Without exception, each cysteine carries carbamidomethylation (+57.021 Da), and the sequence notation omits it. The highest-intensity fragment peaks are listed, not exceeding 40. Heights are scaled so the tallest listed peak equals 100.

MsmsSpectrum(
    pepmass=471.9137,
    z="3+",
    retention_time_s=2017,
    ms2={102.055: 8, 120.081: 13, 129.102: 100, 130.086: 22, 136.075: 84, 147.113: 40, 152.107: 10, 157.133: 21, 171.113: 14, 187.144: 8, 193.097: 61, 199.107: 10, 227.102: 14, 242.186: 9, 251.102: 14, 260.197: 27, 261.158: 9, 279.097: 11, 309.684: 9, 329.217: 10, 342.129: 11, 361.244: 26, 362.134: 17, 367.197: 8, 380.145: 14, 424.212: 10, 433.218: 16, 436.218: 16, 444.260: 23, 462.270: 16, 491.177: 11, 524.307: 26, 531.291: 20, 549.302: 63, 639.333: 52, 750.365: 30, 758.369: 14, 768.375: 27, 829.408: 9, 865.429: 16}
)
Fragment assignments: {"147.11": "y1", "260.20": "y2", "361.24": "y3", "524.31": "y4", "639.33": "y5", "768.38": "y6", "865.43": "y7", "433.22": "y7(2+)", "462.27": "b4", "549.30": "b5", "129.10": "y1-H2O", "130.09": "y1-NH3", "242.19": "y2-H2O", "750.37": "y6-H2O", "424.21": "y7-H2O(2+)", "444.26": "b4-H2O", "531.29": "b5-H2O", "758.37": "b7-NH3", "193.10": "a2", "199.11": "int(PE-CO)", "227.10": "int(PE)", "251.10": "int(DY-CO)", "279.10": "int(DY)", "329.22": "int(KLS)", "342.13": "int(PED)", "362.13": "int(DYT-H2O)", "380.15": "int(DYT)", "102.06": "E immonium", "136.08": "Y immonium"}
Proposed sequence: GYKLSPEDYTLK 99%
PTMs: none
Elemental formula: C65H100N14O21
Explained intensity: 86%
Bond coverage: 8 of 11
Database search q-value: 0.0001
Species: Homo sapiens

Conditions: Sample from Homo sapiens. Experimental condition: material: right atrium biopsy; clinical group: mitral valve regurgitation; fraction: 2. The digest was prepared with trypsin. Tandem mass spectra were obtained on Q Exactive by means of HCD fragmentation.